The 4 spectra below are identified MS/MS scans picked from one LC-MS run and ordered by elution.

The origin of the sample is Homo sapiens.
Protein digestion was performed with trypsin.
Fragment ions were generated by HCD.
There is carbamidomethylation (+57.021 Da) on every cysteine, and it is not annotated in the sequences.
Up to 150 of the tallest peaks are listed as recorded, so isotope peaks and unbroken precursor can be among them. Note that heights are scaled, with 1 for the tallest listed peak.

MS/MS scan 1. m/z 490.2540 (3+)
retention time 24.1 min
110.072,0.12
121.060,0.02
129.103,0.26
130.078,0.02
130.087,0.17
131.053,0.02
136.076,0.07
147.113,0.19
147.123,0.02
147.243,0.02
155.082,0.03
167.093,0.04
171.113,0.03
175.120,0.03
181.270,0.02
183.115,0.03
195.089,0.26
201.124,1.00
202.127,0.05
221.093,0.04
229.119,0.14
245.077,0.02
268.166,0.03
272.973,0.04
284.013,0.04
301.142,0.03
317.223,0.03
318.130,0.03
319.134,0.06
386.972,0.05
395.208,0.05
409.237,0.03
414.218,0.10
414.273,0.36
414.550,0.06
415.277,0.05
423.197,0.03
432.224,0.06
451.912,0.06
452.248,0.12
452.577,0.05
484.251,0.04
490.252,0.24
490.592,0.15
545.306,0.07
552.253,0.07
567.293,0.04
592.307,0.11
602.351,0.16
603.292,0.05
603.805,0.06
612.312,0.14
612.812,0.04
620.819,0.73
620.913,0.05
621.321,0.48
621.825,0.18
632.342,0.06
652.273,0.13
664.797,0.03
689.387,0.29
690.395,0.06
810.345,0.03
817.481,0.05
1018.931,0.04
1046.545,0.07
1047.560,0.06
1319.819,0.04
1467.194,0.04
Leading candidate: DLGHNDKSSTPGLK
Reliability: 99%
What each peak is:
201.124  a2
620.819  y12++
621.321  y12++ isotope
414.273  y4
689.387  y7
195.089  internal GH
129.103  y1-H2O
490.252  parent+++
147.113  y1
621.825  y12++ 2nd isotope
130.087  y1-NH3
602.351  y6
612.312  y12-NH3++
229.119  b2
652.273  b6
110.072  imm H
592.307  y11++
414.218  y12+++
1046.545  y10
414.550  y12+++ isotope
451.912  y13+++
690.395  y7 isotope
817.481  y8
415.277  y4 isotope
202.127  a2 isotope
395.208  a4
167.093  internal GH-CO
484.251  parent-H2O+++
612.812  y12-NH3++ isotope
409.237  y8++
268.166  internal PGL
318.130  b6-NH3++
423.197  b4
317.223  y3
171.113  internal LG
155.082  internal PG

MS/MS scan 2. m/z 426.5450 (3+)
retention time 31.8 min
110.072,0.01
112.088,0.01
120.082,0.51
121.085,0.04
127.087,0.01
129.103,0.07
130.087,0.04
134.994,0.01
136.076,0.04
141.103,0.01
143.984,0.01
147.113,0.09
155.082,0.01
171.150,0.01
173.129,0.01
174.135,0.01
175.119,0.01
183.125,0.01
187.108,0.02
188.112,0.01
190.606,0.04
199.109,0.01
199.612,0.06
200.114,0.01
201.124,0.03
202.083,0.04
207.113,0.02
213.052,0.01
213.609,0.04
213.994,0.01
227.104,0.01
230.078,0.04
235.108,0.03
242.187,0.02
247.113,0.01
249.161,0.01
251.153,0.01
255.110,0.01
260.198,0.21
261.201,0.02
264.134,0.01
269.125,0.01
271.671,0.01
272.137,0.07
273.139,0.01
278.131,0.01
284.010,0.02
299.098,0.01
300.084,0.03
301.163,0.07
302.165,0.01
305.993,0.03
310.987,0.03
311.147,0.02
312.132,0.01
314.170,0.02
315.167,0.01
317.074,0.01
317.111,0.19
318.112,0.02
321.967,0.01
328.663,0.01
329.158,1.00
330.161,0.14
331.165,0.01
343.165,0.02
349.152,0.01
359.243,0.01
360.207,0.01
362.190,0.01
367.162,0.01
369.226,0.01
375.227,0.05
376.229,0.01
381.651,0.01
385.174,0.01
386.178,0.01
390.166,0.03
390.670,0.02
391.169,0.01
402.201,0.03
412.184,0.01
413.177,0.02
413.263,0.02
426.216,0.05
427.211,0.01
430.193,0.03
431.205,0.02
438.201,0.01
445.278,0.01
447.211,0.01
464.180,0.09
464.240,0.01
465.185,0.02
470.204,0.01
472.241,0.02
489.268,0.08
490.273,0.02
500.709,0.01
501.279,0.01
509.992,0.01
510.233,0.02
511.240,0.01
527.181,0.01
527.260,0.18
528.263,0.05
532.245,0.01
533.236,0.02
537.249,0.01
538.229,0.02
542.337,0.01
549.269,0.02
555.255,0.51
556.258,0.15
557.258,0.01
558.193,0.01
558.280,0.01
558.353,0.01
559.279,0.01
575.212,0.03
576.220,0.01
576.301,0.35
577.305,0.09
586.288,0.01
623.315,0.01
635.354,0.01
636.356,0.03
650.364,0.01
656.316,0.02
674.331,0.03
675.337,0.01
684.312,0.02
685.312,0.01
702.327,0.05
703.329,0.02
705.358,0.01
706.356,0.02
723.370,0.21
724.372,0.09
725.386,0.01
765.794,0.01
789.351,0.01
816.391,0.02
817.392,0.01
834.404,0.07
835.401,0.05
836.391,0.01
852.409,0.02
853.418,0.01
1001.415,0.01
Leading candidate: RN[+0.9840]GPEFSNDIK
Reliability: 99%
What each peak is:
329.158  b3
555.255  b5
120.082  imm F
576.301  y5
723.370  y6
260.198  y2
317.111  internal SND
527.260  a5
556.258  b5 isotope
330.161  b3 isotope
724.372  y6 isotope
147.113  y1
464.180  internal FSND
577.305  y5 isotope
489.268  y4
129.103  y1-H2O
301.163  a3
272.137  b2
834.404  y7-H2O
702.327  b6
528.263  a5 isotope
835.401  y7-H2O isotope
375.227  y3
213.609  b4++
130.087  y1-NH3
121.085  imm F isotope
202.083  internal SN
230.078  internal ND
235.108  internal FS
674.331  a6
430.193  internal SNDI
261.201  y2 isotope
343.165  internal NDI
311.147  b3-H2O
852.409  y7
703.329  b6 isotope
684.312  b6-H2O
318.112  internal SND isotope
242.187  y2-H2O
207.113  internal FS-CO
490.273  y4 isotope
538.229  b5-NH3
472.241  y4-NH3
465.185  internal FSND isotope
557.258  b5 2nd isotope
227.104  internal PE
705.358  y6-H2O
269.125  b5-H2O++
559.279  y5-NH3
312.132  b3-NH3
112.088  imm R-NH3
255.110  b2-NH3
302.165  a3 isotope
537.249  b5-H2O
853.418  y7 isotope
789.351  b7
500.709  b9-H2O++
685.312  b6-H2O isotope
675.337  a6 isotope
362.190  y6++
199.109  internal PE-CO
278.131  b5++
273.139  b2 isotope
155.082  internal GP
127.087  internal GP-CO
299.098  internal SND-H2O
331.165  b3 2nd isotope
376.229  y3 isotope
349.152  internal FSN

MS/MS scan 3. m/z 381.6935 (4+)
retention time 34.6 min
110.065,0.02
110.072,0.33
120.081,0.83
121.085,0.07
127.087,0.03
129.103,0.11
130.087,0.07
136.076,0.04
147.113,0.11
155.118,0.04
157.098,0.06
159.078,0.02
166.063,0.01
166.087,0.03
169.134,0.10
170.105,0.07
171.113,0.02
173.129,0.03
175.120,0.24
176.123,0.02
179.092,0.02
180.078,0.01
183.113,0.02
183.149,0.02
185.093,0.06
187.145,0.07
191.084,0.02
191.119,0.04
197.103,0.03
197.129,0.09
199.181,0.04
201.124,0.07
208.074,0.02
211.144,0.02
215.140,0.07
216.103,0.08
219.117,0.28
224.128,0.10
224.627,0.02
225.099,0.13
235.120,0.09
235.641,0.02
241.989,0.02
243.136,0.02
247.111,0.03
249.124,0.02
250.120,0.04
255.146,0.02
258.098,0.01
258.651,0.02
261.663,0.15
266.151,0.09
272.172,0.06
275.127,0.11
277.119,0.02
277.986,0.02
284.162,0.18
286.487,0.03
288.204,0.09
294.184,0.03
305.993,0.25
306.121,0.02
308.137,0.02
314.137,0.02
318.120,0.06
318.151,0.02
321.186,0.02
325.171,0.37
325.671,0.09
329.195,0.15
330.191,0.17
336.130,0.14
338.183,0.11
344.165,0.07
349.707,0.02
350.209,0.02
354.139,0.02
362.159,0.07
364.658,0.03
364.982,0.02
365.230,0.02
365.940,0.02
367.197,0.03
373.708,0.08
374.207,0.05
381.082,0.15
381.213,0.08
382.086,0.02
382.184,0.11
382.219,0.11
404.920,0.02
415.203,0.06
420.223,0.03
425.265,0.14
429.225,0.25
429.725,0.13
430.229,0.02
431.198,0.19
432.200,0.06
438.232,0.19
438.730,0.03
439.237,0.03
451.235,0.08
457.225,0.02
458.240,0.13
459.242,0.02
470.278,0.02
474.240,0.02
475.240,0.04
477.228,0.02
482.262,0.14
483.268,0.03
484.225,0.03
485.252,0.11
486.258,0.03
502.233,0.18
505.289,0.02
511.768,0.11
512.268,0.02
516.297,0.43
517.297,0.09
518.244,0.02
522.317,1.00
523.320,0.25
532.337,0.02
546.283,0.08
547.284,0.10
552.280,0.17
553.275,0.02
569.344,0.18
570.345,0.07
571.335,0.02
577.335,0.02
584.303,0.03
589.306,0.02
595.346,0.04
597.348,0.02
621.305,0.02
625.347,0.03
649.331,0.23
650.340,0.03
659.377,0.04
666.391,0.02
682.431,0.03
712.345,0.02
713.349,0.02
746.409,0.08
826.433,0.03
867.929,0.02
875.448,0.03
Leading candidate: SPVM[+15.9949]AFESHPHLR
Reliability: 99%
What each peak is:
522.317  y4
120.081  imm F
110.072  imm H
219.117  internal VM[+15.9949]-CO
429.225  y7-H2O++
523.320  y4 isotope
175.120  y1
431.198  b4
438.232  y7++
502.233  b5
284.162  b3
330.191  y5++
261.663  y4++
425.265  y3
225.099  internal SH
429.725  y7-H2O++ isotope
511.768  y8++
169.134  internal PV-CO
547.284  y9++
266.151  b3-H2O
235.120  internal HP
288.204  y2
197.129  internal PV
373.708  y6++
746.409  y6
344.165  internal PVM[+15.9949]
121.085  imm F isotope
432.200  b4 isotope
185.093  b2
157.098  a2
415.203  internal PVM[+15.9949]A
374.207  y6++ isotope
659.377  y5
247.111  internal VM[+15.9949]
438.730  y7++ isotope
875.448  y7
197.103  internal SH-CO
484.225  b5-H2O
367.197  b4-CH4SO
512.268  y8++ isotope
505.289  y4-NH3
249.124  internal FE-CO
474.240  a5
318.151  internal VM[+15.9949]A
430.229  y7-H2O++ 2nd isotope
176.123  y1 isotope
277.119  internal FE

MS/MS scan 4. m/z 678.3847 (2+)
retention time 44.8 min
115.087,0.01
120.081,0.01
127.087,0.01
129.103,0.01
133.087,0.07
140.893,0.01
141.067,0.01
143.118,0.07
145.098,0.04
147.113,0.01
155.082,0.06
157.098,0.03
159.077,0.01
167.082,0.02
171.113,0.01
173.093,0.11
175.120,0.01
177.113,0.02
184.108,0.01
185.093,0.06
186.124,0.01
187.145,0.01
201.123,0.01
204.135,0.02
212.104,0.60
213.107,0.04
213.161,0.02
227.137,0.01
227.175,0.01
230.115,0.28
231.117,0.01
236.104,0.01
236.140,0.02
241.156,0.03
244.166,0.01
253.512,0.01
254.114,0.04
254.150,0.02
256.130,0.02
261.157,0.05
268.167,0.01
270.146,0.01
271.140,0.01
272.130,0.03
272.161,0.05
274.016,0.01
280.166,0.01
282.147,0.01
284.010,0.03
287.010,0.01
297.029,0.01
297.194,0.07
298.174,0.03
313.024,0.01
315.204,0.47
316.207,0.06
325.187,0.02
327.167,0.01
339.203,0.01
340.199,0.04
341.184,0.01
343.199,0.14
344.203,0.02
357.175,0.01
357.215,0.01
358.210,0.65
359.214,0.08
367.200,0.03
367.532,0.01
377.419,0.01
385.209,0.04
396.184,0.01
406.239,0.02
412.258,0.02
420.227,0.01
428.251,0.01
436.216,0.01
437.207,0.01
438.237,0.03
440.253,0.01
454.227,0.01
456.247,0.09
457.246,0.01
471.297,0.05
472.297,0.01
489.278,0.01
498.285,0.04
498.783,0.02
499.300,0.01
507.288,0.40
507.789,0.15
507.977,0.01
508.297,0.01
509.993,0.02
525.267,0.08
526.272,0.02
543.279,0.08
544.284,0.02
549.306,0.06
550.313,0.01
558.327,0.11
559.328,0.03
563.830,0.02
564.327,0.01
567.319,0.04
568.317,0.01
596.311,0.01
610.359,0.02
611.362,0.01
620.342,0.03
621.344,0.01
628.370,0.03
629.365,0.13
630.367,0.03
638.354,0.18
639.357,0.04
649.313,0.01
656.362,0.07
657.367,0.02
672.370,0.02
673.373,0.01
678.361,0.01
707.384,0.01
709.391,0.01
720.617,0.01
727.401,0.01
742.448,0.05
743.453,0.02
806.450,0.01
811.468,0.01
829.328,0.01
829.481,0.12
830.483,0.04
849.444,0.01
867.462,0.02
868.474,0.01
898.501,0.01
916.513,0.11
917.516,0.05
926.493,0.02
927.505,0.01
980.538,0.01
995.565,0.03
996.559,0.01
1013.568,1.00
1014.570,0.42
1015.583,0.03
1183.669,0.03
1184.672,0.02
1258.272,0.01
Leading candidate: ATGLPSSLASIPGGK
Reliability: 99%
What each peak is:
1013.568  y11
358.210  y4
212.104  b3-H2O
315.204  a4
1014.570  y11 isotope
507.288  y11++
230.115  b3
507.789  y11++ isotope
343.199  b4
629.365  y7
829.481  y9
916.513  y10
173.093  b2
558.327  y6
456.247  internal PSSLA
543.279  internal PSSLAS
359.214  y4 isotope
143.118  internal GL-CO
155.082  b2-H2O
185.093  internal PS
316.207  a4 isotope
471.297  y5
742.448  y8
261.157  y3
272.161  internal TGL
917.516  y10 isotope
145.098  a2
385.209  internal LPSS
498.285  y11-H2O++
213.107  b3-H2O isotope
830.483  y9 isotope
340.199  y4-H2O
1015.583  y11 2nd isotope
1183.669  y13
157.098  internal PS-CO
995.565  y11-H2O
630.367  y7 isotope
559.328  y6 isotope
867.462  b10-H2O
167.082  internal PS-H2O
204.135  y2
544.284  internal PSSLAS isotope
743.453  y8 isotope
406.239  y9-H2O++
412.258  a5
344.203  b4 isotope
254.150  internal TGL-H2O
563.830  y12++
325.187  b4-H2O
498.783  y11-H2O++ isotope
1184.672  y13 isotope
231.117  b3 isotope
457.246  internal PSSLA isotope
129.103  y1-H2O
472.297  y5 isotope
980.538  b11-H2O
596.311  b7-H2O
564.327  y12++ isotope
811.468  y9-H2O
201.123  internal SL
341.184  y4-NH3
171.113  internal GL
186.124  y2-H2O
898.501  y10-H2O
727.401  b8
709.391  b8-H2O
440.253  b5
147.113  y1
268.167  internal GLP
159.077  internal TG
141.067  internal TG-H2O